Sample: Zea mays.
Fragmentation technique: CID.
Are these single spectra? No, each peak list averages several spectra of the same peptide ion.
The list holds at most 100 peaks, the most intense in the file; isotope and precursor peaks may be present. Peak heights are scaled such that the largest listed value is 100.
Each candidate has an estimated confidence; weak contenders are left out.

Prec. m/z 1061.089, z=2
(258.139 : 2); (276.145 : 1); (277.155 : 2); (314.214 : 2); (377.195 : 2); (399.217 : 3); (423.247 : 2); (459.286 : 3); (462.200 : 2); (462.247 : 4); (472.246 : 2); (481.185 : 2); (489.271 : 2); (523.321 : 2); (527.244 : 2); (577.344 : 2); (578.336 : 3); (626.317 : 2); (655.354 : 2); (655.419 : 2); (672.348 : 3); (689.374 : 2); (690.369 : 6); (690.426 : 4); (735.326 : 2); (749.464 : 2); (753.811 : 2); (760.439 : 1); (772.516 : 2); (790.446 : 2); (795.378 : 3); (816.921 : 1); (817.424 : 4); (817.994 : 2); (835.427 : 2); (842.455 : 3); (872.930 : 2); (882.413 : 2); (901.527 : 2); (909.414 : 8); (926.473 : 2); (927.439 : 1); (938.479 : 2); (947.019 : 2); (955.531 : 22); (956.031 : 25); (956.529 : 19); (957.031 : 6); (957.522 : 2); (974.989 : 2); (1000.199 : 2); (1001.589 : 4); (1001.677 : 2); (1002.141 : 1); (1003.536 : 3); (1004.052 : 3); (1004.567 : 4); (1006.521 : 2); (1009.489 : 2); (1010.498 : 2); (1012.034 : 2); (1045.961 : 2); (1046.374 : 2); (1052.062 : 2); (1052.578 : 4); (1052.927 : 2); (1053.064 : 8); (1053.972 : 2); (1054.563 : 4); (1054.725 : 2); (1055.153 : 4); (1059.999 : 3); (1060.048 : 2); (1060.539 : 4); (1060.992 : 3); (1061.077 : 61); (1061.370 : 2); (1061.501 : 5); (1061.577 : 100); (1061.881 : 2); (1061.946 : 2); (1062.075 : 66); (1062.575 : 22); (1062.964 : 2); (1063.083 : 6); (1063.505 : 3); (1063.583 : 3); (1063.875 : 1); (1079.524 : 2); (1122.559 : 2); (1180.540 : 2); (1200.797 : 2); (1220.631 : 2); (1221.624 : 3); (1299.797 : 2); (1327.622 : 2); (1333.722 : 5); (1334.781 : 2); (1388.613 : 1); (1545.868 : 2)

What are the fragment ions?
258.139 = y2-H2O; 462.247 = b4; 481.185 = int TSYE; 672.348 = b6-NH3; 689.374 = b6; 795.378 = y7; 901.527 = b8; 909.414 = y8; 947.019 = y17-NH3++; 955.531 = y17++; 956.031 = y17++ isotope; 956.529 = y17++ 2nd isotope; 957.031 = y17++ 3rd isotope; 1004.052 = y18++; 1004.567 = y18++ isotope; 1052.062 = precursor-H2O++; 1052.578 = precursor-NH3++; 1053.064 = precursor-NH3++ isotope; 1061.077 = precursor++; 1061.577 = precursor++ isotope; 1062.075 = precursor++ 2nd isotope; 1062.575 = precursor++ 3rd isotope; 1220.631 = y11; 1333.722 = y12; 1545.868 = y14

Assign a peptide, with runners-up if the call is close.
NPHINLVLVLVNPATSYEK (0.99)

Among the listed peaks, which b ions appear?
b4, b6 and b8.

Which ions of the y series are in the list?
y7, y8, y11, y12, y14, y17 and y18.